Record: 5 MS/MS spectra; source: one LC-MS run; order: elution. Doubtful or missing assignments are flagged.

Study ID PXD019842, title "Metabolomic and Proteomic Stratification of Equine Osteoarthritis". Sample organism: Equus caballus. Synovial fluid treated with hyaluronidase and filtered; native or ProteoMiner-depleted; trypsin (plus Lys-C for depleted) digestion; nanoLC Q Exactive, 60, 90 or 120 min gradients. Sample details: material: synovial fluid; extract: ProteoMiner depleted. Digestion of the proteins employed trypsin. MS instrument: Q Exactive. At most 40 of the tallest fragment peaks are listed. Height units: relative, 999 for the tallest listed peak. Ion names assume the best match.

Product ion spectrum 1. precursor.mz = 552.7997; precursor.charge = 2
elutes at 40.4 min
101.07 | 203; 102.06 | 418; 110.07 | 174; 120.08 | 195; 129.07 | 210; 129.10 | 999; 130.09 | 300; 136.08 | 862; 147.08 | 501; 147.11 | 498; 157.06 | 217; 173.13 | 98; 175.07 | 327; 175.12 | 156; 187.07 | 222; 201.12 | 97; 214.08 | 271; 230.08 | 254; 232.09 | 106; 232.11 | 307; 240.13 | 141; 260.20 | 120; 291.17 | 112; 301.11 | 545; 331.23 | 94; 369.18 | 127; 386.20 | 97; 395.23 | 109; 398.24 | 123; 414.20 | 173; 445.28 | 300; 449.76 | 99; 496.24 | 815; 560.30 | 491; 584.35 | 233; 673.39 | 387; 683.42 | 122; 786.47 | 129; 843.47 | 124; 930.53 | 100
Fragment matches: 147.11 is y_1 +K, 260.20 is y_2 +I, 331.23 is y_3 +A, 445.28 is y_4 +N, 560.30 is y_5 +N(+0.98), 673.39 is y_6 +L, 786.47 is y_7 +L, 930.53 is y_9 +GS, 175.07 is b_2 +SS, 232.09 is b_3 +G, 129.10 is y_1-H2O, 130.09 is y_1-NH3, 157.06 is b_2-H2O, 214.08 is b_3-H2O, 301.11 is b_4-H2O, 414.20 is b_5-H2O, 147.08 is a_2, 173.13 is int SL-CO, 201.12 is int SL, 230.08 is int N(+0.98)N
Interpretation: SSGSLLN(+0.98)NAIK
Assignment confidence: 95%
Formula: C46H81N13O18 | Order not shown by the fragments: none

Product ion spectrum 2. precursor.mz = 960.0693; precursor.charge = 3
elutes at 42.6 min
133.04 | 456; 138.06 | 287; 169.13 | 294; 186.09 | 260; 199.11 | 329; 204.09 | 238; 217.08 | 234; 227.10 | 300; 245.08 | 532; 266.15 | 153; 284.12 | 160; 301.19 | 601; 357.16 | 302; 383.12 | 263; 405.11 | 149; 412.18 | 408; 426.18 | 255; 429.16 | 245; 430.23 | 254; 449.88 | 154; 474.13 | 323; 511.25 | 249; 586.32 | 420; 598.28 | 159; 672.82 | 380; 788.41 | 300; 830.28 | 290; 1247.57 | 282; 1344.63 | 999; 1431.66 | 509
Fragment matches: 301.19 is y_3 +GPK, 430.23 is y_4 +E, 586.32 is y_6 +GV, 788.41 is y_8 +TT, 1247.57 is y_12, 1344.63 is y_13 +P, 672.82 is y_13++, 1431.66 is y_14 +S, 245.08 is b_2 +DE, 405.11 is b_3 +C(+57.02), 217.08 is a_2, 186.09 is int GQ, 199.11 is int PT, 227.10 is int PE, 284.12 is int PEG, 357.16 is int VC(+57.02)P, 412.18 is int PEGQ, 429.16 is int PTDD, 511.25 is int PEGQV, 598.28 is int PEGQVS, 133.04 is imm(C(cam))
Interpretation: DEC(+57.02)C(+57.02)P(+15.99)VC(+57.02)PEGQVSPTDDQTTGVEGPK
Assignment confidence: 20%
Lower-ranked matches: DEC(+57.02)C(+57.02)PVC(+57.02)P(+15.99)EGQVSPTDDQTTGVEGPK (20%)
Localization is not certain.

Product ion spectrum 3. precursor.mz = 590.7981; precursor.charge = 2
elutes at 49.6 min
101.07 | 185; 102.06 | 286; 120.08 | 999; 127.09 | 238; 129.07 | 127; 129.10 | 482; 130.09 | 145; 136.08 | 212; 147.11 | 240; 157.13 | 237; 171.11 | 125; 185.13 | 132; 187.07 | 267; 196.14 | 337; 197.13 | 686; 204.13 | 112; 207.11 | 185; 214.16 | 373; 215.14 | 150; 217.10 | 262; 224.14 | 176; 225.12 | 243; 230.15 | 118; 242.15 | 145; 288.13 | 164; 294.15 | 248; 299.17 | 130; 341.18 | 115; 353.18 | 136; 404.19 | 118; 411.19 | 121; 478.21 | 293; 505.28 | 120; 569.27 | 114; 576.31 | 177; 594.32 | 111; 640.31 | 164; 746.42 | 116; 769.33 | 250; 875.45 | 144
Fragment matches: 147.11 is y_1 +K, 204.13 is y_2 +G, 875.45 is y_8, 129.10 is y_1-H2O, 130.09 is y_1-NH3, 217.10 is b_2-H2O, 288.13 is b_3-H2O, 207.11 is a_2, 120.08 is imm(F)
Interpretation: FSALDLTNN(+0.98)GK
Assignment confidence: 55%
Lower-ranked matches: FSALDLTN(+0.98)NGK (5%)
Localization is not certain.

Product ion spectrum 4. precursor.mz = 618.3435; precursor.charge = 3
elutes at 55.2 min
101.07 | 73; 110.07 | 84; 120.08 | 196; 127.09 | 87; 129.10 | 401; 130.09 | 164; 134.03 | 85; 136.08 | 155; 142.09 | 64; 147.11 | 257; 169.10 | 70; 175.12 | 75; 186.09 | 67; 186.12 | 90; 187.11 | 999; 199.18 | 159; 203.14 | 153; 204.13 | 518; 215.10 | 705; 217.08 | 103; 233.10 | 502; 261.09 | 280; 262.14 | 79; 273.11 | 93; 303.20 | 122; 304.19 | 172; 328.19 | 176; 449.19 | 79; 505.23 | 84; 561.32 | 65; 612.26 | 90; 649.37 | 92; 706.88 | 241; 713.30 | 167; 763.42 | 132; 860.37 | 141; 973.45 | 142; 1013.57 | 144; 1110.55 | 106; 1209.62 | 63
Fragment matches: 147.11 is y_1 +K, 204.13 is y_2 +G, 303.20 is y_3 +V, 1013.57 is y_10, 649.37 is y_13++ +GVQ, 706.88 is y_14++ +N(+0.98), 763.42 is y_15++ +L, 215.10 is b_2 +DV, 328.19 is b_3 +L, 129.10 is y_1-H2O, 130.09 is y_1-NH3, 186.12 is y_2-H2O, 187.11 is a_2, 101.07 is imm(Q)
Interpretation: DVLLN(+0.98)GVQPSRADALVGK
Assignment confidence: 90%
Formula: C80H137N23O27 | Order not shown by the fragments: D1-V2, G6-Q8, P9-L15

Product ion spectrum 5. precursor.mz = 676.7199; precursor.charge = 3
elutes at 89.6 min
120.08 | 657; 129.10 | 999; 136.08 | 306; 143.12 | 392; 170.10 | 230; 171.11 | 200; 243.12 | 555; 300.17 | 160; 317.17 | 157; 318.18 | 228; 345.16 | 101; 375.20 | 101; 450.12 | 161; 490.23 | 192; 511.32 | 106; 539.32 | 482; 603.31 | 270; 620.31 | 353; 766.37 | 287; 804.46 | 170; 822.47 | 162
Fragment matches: 375.20 is y_3 +NNK, 490.23 is y_4 +D, 603.31 is y_5 +L, 766.37 is y_6 +Y, 171.11 is b_1 +(+57.02)-L, 539.32 is b_5, 822.47 is b_8 +PVS, 129.10 is y_1-H2O, 804.46 is b_8-H2O, 143.12 is a_1, 511.32 is a_5, 136.08 is imm(Y)
Interpretation: (+57.02)-LPTGLPVSLLTLYLDNNK
Assignment confidence: 40%